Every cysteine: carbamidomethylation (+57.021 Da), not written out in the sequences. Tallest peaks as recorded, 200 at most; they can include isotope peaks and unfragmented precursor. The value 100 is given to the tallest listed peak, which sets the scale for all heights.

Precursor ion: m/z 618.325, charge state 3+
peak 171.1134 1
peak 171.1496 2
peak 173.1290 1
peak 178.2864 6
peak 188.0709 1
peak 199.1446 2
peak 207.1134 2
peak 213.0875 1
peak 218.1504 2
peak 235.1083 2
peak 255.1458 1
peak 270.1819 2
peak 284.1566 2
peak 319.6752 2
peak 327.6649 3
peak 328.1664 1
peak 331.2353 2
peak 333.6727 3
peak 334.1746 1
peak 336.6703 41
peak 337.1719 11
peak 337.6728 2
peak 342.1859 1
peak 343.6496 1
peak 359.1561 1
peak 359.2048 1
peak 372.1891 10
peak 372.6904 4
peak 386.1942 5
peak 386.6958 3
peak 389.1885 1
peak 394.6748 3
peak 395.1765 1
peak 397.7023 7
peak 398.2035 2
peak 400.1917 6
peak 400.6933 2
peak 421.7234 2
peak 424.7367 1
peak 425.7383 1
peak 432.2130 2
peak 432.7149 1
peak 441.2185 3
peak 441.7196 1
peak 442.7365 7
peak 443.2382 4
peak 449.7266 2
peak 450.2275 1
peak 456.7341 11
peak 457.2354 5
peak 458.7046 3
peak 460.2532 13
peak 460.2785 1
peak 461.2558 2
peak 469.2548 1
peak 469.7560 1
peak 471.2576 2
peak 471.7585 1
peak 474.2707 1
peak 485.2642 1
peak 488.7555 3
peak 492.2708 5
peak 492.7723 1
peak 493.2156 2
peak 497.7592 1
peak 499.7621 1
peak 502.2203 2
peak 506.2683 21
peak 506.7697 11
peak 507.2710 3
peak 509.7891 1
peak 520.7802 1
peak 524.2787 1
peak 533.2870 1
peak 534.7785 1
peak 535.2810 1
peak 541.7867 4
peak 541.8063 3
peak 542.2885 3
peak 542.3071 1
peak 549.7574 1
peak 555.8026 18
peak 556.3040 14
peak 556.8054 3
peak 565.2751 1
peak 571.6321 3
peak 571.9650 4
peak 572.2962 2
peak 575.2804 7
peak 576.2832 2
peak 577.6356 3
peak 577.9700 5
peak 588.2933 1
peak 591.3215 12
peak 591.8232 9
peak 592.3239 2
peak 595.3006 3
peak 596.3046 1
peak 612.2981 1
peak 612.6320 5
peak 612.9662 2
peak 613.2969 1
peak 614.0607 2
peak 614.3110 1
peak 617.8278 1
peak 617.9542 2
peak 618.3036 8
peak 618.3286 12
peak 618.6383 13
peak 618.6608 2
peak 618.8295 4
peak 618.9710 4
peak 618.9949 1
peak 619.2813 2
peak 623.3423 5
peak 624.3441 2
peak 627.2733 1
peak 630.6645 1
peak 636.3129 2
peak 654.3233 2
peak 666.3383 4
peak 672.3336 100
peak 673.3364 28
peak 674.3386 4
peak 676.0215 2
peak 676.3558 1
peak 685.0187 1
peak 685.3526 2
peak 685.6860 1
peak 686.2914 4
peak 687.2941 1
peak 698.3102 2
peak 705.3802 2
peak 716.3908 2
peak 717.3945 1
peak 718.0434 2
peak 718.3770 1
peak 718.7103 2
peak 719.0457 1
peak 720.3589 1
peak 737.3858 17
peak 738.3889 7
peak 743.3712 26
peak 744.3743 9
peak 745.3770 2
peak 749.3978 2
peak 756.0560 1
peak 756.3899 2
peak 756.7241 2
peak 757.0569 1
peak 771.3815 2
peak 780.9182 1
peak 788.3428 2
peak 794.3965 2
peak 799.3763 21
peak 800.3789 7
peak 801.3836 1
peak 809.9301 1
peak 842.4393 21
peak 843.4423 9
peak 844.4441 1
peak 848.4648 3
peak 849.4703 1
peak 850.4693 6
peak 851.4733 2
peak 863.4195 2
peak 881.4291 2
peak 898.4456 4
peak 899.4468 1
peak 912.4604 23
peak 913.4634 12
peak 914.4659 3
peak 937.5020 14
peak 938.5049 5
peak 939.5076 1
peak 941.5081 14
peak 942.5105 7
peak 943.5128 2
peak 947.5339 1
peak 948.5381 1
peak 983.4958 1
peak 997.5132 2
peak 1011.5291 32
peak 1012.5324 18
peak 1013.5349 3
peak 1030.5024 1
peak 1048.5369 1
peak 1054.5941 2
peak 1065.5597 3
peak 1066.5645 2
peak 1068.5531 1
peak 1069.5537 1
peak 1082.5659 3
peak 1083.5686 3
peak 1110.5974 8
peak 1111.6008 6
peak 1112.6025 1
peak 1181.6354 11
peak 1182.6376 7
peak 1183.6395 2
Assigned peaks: 171.1134 int. VA; 171.1496 int. VV-CO; 199.1446 int. VV; 207.1134 a2; 213.0875 int. PD; 235.1083 b2; 255.1458 y2-NH3; 270.1819 int. VVA; 327.6649 y6-H2O++; 328.1664 y6-H2O++ isotope; 336.6703 y6++; 337.1719 y6++ isotope; 337.6728 y6++ 2nd isotope; 343.6496 b6++; 359.2048 y3; 372.1891 y7++; 372.6904 y7++ isotope; 400.1917 b7++; 400.6933 b7++ isotope; 421.7234 y8++; 456.7341 b8++; 457.2354 b8++ isotope; 460.2532 y4; 461.2558 y4 isotope; 471.2576 y9++; 471.7585 y9++ isotope; 497.7592 b9-NH3++; 506.2683 b9++; 506.7697 b9++ isotope; 507.2710 b9++ 2nd isotope; 555.8026 b10++; 556.3040 b10++ isotope; 556.8054 b10++ 2nd isotope; 575.2804 y5; 576.2832 y5 isotope; 591.3215 b11++; 591.8232 b11++ isotope; 592.3239 b11++ 2nd isotope; 618.3286 p+++; 618.6608 p+++ isotope; 618.9949 p+++ 2nd isotope; 654.3233 y6-H2O; 672.3336 y6; 673.3364 y6 isotope; 674.3386 y6 2nd isotope; 686.2914 b6; 687.2941 b6 isotope; 743.3712 y7; 744.3743 y7 isotope; 745.3770 y7 2nd isotope; 771.3815 a7; 799.3763 b7; 800.3789 b7 isotope; 801.3836 b7 2nd isotope; 809.9301 y15++; 842.4393 y8; 843.4423 y8 isotope; 844.4441 y8 2nd isotope; 912.4604 b8; 913.4634 b8 isotope; 914.4659 b8 2nd isotope; 941.5081 y9; 942.5105 y9 isotope; 943.5128 y9 2nd isotope; 1011.5291 b9; 1012.5324 b9 isotope; 1013.5349 b9 2nd isotope; 1054.5941 y10; 1110.5974 b10; 1111.6008 b10 isotope; 1112.6025 b10 2nd isotope; 1181.6354 b11; 1182.6376 b11 isotope; 1183.6395 b11 2nd isotope
Proposed sequence: YAAEHNIIVVAPDTSPR (0.99)
Chemical formula: C82H129N23O26
Calculated mass: 1851.9479 Da
Share of listed intensity explained: 67%
Bond coverage: 10 of 16
Neutral mass: 1851.953 Da

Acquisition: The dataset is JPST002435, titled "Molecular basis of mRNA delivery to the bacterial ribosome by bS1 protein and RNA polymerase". The sample material stems from Escherichia coli. Sample conditions: fraction: peptide SEC fraction 10. Proteolysis: trypsin. Instrument: Orbitrap Fusion Lumos; fragmentation: HCD.